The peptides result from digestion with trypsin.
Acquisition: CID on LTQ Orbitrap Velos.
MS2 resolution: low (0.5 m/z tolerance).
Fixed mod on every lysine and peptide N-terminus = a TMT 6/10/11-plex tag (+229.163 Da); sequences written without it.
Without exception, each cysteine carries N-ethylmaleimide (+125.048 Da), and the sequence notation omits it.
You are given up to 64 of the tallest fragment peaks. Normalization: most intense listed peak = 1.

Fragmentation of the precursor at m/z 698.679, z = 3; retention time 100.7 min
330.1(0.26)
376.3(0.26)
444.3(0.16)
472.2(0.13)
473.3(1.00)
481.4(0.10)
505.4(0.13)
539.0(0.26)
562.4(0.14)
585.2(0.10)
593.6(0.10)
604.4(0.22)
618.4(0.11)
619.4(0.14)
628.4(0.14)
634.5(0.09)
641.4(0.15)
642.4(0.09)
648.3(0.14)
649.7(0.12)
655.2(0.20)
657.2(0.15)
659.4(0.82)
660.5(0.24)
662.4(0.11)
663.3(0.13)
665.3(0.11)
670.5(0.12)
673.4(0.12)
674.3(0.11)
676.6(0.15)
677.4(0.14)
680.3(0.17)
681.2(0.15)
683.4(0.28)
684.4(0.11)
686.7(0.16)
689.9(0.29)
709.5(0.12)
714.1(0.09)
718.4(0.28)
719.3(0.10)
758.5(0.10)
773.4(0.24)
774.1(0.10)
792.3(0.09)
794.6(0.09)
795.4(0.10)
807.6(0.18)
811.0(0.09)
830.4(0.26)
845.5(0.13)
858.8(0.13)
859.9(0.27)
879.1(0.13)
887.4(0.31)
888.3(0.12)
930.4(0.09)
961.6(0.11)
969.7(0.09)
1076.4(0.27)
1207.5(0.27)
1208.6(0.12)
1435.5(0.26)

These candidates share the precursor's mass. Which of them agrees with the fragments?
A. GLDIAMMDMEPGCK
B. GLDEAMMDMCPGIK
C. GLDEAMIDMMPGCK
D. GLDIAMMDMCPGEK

Answer: D
Tally of matched b and y ions: 10 for A, 2 for B, 4 for C and 13 for D.

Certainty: almost certain, 99%
Annotated peaks:
y1 376.3
y5^2 444.3
b7-18^2 472.2
b7^2 481.4
y2 505.4
b8^2 539.0
y3 562.4
b9^2 604.4
b4 628.4
y4-18 641.4
y4 659.4
y4+i 660.5
b10-18^2 709.5
b10^2 718.4
b12^2 795.4
b6 830.4
b13^2 859.9
y5 887.4
y5+i 888.3
b7 961.6
b8 1076.4
b9 1207.5
b9+i 1208.6
b10 1435.5